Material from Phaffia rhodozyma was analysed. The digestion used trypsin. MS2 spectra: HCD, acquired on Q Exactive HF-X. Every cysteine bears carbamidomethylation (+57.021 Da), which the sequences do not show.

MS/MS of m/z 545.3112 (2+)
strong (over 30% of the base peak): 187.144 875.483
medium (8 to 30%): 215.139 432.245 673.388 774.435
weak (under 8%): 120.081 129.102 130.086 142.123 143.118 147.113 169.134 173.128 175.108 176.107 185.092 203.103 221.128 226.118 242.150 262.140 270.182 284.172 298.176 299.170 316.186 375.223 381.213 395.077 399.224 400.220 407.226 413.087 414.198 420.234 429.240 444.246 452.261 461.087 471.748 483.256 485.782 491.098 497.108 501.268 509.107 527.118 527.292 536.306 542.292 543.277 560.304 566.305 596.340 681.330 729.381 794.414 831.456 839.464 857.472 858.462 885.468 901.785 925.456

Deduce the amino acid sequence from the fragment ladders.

The uncharged mass of the precursor at m/z 545.3112 (2+) is 1088.608 Da.

y series (read from the C-terminus; start 19.018, water plus a proton):
y1 147.113: +128.095 = K
y2 262.140: +115.027 = D
y3 375.223: +113.083 = L/I
y4 432.245: +57.022 = G
y5 560.304: +128.059 = Q
y6 673.388: +113.084 = L/I
y7 774.435: +101.047 = T
y8 875.483: +101.048 = T
Interval from the last y ion to the full peptide (MH+): 214.13 = a gap that could be L/I + T

b series, read from the N-terminus, beginning at a proton (1.007):
b2 215.139: +214.132 = a gap that could be L/I + T
b3 316.186: +101.047 = T

The steps fix [gap 214.132]TTLQGLDK, where a mass stands for residues that they leave open. L is written for L/I.

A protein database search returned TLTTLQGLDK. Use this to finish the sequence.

214.132 Da is TL, whose residues add up to 214.132.
Whole peptide: calculated 1088.608 Da, measured 1088.608.

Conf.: 99%
Peak labels:
* 187.144 = a2
* 875.483 = y8
* 215.139 = b2
* 774.435 = y7
* 432.245 = y4
* 673.388 = y6
* 560.304 = y5
* 543.277 = y5-NH3
* 262.140 = y2
* 147.113 = y1
* 298.176 = b3-H2O
* 536.306 = p-H2O(2+)
* 185.092 = internal TT-H2O
* 316.186 = b3
* 129.102 = y1-H2O
* 414.198 = internal QGLD
* 203.103 = internal TT
* 242.150 = internal LQ
* 130.086 = y1-NH3
* 542.292 = y5-H2O
* 175.108 = internal TT-CO
* 375.223 = y3
* 857.472 = y8-H2O
* 399.224 = b4-H2O
* 485.782 = y9-H2O(2+)
* 299.170 = internal LQG
* 858.462 = y8-NH3
* 429.240 = y8-H2O(2+)
* 444.246 = internal TTLQ
* 400.220 = internal TLQG